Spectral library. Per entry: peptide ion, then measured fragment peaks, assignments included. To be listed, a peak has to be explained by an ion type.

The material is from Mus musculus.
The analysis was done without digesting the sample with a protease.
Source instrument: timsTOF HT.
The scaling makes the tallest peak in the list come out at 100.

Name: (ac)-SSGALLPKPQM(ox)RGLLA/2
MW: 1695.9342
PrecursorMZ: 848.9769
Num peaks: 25
256.092 8 b3-H2O+
274.103 27 b3+
345.139 100 b4+
373.239 7 y4+
458.225 96 b5+
529.257 6 int PQM(ox)R
529.343 5 y5+
563.825 68 y10++
571.313 7 b6+
620.363 11 y11++
662.855 9 b12++
676.916 5 y12++
682.852 5 b13-NH3++
691.364 6 b13++
740.944 7 y14++
747.905 8 b14++
748.404 15 b14++ 13C
784.464 6 y15++
796.440 5 b8+
804.455 21 y7+
816.974 87 p-CH4SO++
817.480 97 p-CH4SO++ 13C
901.492 41 y8+
1029.598 6 y9+
1126.637 55 y10+
Est. probability: 0.99

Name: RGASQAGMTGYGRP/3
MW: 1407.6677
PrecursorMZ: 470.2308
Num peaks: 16
329.193 16 y3+
391.193 9 y7++
410.696 13 y8-H2O++
422.196 7 b9-NH3++
430.703 9 b9++
492.259 28 y4+
500.257 44 b5+
549.280 100 y5+
554.271 16 b6-NH3+
571.295 14 b6+
611.288 14 b7-NH3+
628.317 68 b7+
650.329 65 y6+
731.359 7 a8+
759.358 20 b8+
838.387 18 y8+
Est. probability: 0.99

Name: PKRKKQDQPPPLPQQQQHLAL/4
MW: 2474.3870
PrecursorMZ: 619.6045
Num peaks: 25
369.550 3 b9+++
401.903 47 b10+++
405.246 4 int PPPL
434.253 30 b11+++
453.278 6 y4+
471.948 4 b12+++
505.297 2 b8++
523.275 12 y9-NH3++
531.789 52 y9++
553.827 5 b9++
589.670 3 b15+++
590.009 4 b15+++ 13C
602.351 8 b10++
602.854 10 b10++ 13C
610.297 2 int PQQQQ
698.903 2 b12-NH3++
707.421 100 b12++
709.397 10 y6+
758.421 3 b19+++
782.108 6 b20+++
819.975 8 b14++
820.437 2 y7-NH3+
837.457 9 y7+
965.512 3 y8+
1062.573 9 y9+
Est. probability: 0.99

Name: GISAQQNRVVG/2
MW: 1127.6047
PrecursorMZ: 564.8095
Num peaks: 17
240.132 14 b3-H2O+
258.143 11 b3+
311.169 17 b4-H2O+
419.710 11 b8-NH3++
428.228 30 b8++
430.281 17 y4+
468.756 11 b9-H2O++
471.241 18 y9-NH3++
477.760 27 b9++
544.324 49 y5+
555.803 16 p-H2O++
672.380 71 y6+
783.411 21 y7-NH3+
800.437 62 y7+
871.478 19 y8+
954.518 43 b9+
958.509 100 y9+
Est. probability: 0.99